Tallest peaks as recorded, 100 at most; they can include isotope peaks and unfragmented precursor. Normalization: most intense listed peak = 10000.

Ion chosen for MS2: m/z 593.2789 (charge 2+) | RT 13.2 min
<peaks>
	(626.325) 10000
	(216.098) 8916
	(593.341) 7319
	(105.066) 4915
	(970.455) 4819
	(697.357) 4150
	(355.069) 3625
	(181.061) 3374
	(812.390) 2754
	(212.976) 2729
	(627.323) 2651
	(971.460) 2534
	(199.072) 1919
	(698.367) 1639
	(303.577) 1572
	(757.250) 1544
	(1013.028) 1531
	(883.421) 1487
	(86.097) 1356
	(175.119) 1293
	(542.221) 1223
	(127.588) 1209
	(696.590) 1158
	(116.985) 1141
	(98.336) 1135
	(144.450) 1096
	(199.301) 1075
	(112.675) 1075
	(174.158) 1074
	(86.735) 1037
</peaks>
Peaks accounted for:
m/z 175.12: y1 +R
m/z 626.33: y6
m/z 697.36: y7 +A
m/z 812.39: y8 +D
m/z 883.42: y9 +A
m/z 970.46: y10 +S
m/z 216.10: b2 +SQ
m/z 199.07: b2-NH3
m/z 542.22: b6-H2O
m/z 627.32: y6+i
m/z 698.37: y7+i
m/z 971.46: y10+i
Peptide call: SQSADAPGPAER, probability 99%
Mods: none | Molecular formula: C47H76N16O20 | Theoretical neutral mass: 1184.5422 Da | Error: +0.9 ppm | Matched intensity: 53% | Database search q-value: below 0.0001 | Protein: Homer scaffold protein 3 (HOMER3, F1MW19) | Position in protein: 157-168 | Precursor neutral mass: 1184.543 Da | Order not shown by the fragments: S1-Q2, P7-E11

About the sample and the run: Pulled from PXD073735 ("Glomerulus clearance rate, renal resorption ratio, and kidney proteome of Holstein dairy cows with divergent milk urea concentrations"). Sampled organism(s): Bos taurus. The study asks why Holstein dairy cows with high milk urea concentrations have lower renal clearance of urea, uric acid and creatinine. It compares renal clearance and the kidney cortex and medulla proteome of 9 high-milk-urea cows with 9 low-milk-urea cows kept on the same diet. Sample details: strain: German Holstein; material: kidney cortex and medulla; medium: total mixed ration, 15% crude protein. Digestion was done with trypsin. MS used: Q Exactive HF.